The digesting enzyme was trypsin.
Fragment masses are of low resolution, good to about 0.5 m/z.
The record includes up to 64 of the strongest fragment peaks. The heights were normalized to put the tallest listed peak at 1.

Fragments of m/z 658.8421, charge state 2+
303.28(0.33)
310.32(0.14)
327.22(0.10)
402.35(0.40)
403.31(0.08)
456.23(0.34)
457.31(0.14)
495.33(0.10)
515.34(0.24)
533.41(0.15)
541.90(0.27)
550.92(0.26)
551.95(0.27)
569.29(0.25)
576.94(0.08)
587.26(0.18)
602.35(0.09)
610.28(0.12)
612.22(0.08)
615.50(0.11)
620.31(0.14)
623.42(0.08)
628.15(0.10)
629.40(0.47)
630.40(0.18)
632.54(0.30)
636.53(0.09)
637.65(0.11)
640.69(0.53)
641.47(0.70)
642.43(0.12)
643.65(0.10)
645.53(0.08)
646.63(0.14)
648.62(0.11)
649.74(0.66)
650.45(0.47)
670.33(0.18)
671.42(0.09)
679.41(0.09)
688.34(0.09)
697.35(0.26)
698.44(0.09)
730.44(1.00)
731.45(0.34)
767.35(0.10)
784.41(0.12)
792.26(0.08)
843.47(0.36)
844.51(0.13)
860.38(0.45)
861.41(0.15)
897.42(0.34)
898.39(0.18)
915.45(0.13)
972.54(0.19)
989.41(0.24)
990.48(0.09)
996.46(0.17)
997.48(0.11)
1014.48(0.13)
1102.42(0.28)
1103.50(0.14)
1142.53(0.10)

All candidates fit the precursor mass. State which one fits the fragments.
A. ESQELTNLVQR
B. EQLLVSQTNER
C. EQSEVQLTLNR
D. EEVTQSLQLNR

The peptide is ESQELTNLVQR (A). Matched b and y ions stand at 13 for A, 2 for B, 5 for C and 6 for D.

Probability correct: 99%
Peak assignments:
y2 303.28
y3 402.35
y4 515.34
y5 629.40
y6 730.44
y7 843.47
y8 972.54
y9++ 550.92
b5 587.26
b6 688.34
b8 915.45
b9 1014.48
b10 1142.53
y5-NH3 612.22
b3-H2O 327.22
b4-H2O 456.23
b5-H2O 569.29
b6-H2O 670.33
b7-H2O 784.41
b8-H2O 897.42
b9-H2O 996.46
precursor-H2O++ 649.74
y3 M+1 403.31
b4-H2O M+1 457.31
y5 M+1 630.40
b6-H2O M+1 671.42
y6 M+1 731.45
y7 M+1 844.51